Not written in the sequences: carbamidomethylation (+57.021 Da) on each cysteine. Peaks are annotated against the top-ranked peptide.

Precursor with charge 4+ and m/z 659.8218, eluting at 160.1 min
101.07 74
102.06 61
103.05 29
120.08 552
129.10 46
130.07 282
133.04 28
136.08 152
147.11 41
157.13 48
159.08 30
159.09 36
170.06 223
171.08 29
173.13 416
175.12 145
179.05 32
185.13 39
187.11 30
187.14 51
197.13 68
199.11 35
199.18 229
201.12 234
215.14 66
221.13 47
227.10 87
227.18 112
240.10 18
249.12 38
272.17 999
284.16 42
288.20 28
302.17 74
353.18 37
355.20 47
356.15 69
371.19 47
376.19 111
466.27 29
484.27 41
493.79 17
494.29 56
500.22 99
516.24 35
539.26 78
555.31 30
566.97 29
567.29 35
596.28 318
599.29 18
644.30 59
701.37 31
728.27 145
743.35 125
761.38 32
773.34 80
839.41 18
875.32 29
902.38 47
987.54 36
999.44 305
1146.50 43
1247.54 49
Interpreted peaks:
101.07 → imm(Q)
102.06 → imm(E)
120.08 → imm(F)
157.13 → int. LA-CO
159.08 → int. GT
173.13 → a2
175.12 → y1
185.13 → int. LA
187.14 → int. LT-CO
197.13 → int. LT-H2O
199.11 → int. PE-CO
201.12 → b2
215.14 → int. LT
221.13 → int. TF-CO
227.10 → int. PE
249.12 → int. TF
272.17 → y2
284.16 → b3-H2O
302.17 → b3
356.15 → int. PEE
371.19 → b4-H2O
484.27 → b5-H2O
500.22 → y8(2+)
516.24 → y4
555.31 → b6-H2O
644.30 → y5
701.37 → b7
728.27 → int. PEEQED
773.34 → y6
902.38 → y7
999.44 → y8
1146.50 → y9
1247.54 → y10
First choice: SLTSLAQGTGTTSAITFPEEQEDPR 0.99
Elemental formula: C111H178N30O44
Monoisotopic mass: 2635.2613 Da
Bond coverage: 12 of 24
Organism: Homo sapiens
Neutral mass: 2635.258 Da

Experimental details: Organism: Homo sapiens. Sample details: material: colorectal tissue, microdissected cells (FFPE); clinical group: normal mucosa. The data were collected using HCD fragmentation.